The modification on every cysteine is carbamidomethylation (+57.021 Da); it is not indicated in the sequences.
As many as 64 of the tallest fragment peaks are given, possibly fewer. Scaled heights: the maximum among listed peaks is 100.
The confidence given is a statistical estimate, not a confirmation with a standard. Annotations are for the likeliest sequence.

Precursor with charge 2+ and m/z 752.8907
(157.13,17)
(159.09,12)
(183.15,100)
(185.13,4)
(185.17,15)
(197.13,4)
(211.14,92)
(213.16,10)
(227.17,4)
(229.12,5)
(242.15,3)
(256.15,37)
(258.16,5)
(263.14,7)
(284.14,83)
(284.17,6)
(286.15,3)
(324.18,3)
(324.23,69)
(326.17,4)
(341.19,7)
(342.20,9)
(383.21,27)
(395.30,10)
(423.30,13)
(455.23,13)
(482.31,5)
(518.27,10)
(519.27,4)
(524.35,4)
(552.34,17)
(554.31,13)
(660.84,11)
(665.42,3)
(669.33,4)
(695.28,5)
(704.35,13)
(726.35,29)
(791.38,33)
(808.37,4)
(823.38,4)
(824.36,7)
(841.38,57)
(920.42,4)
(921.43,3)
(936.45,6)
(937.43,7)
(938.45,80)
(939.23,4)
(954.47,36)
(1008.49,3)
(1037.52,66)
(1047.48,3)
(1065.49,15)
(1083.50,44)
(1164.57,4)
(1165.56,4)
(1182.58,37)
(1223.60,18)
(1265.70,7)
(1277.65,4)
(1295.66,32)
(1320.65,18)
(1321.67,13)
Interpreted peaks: y4 (518.27), y5 +W (704.35), y6 +S (791.38), y7 +F (938.45), y8 +V (1037.52), y8^2+ (519.27), y9 +W (1223.60), y10 +P (1320.65), y10^2+ (660.84), b2 +AI (185.13), y7-NH3 (921.43), a2 (157.13), internal PWV (383.21), imm W (159.09)
Potential peptides: {"AIPWVFSWTQNR": "99%"}
Precursor mass error: +3.0 ppm; Bonds covered: 7 of 11; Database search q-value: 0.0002; Order taken from the database: A1-I2, T9-R12

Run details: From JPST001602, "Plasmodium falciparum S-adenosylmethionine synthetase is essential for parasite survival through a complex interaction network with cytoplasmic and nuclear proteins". Sample details: organism: Plasmodium falciparum; strain: NF54; extract: streptavidin pull-down of biotinylated proteins; method: nanoLC-MS/MS Orbitrap Exploris 480 DDA positive mode. The digest was prepared with trypsin. Fragmented by HCD.